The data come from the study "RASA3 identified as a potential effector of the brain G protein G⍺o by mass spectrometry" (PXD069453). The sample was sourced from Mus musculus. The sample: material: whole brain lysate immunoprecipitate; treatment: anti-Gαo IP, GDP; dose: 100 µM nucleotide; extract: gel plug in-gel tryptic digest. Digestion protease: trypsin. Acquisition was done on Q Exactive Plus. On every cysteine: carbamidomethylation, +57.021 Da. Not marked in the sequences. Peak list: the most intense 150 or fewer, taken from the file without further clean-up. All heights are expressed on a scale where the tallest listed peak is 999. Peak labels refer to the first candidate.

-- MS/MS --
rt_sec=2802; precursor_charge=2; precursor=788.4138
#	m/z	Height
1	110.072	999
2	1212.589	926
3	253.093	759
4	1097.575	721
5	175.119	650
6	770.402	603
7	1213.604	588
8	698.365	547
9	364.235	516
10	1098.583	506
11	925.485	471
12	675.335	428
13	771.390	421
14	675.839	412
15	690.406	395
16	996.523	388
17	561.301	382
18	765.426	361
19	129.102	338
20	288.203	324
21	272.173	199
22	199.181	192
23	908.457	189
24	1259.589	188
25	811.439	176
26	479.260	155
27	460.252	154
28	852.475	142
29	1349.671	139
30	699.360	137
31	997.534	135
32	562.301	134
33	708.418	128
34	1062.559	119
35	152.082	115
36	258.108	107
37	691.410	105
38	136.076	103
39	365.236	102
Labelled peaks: 175.119 -> y(1) +R, 272.173 -> y(2) +P, 460.252 -> y(4) +ST, 561.301 -> y(5) +T, 698.365 -> y(6) +H, 811.439 -> y(7) +I, 925.485 -> y(8) +N, 996.523 -> y(9) +A, 1097.575 -> y(10) +T, 1212.589 -> y(11) +D, 1349.671 -> y(12) +H, 675.335 -> y(12)++, 364.235 -> b(3) +LIH, 479.260 -> b(4) +D, 908.457 -> y(8)-NH3, 199.181 -> a(2), 253.093 -> internal HD, 110.072 -> immonium H, 365.236 -> b(3) isotope, 562.301 -> y(5) isotope, 675.839 -> y(12)++ isotope, 997.534 -> y(9) isotope, 1098.583 -> y(10) isotope
Sequences that fit:
#1 LIHDTANIHTSTPR, probability 99%
Molecular formula: C67H110N22O22
Monoisotopic mass: 1574.8165 Da
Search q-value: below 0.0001
From protein: WD repeat-containing protein 47 (Wdr47, Q8CGF6)
Residues: 532-545
Taxon: Mus musculus
Measured neutral mass: 1574.813 Da
Order not shown by the fragments: S11-T12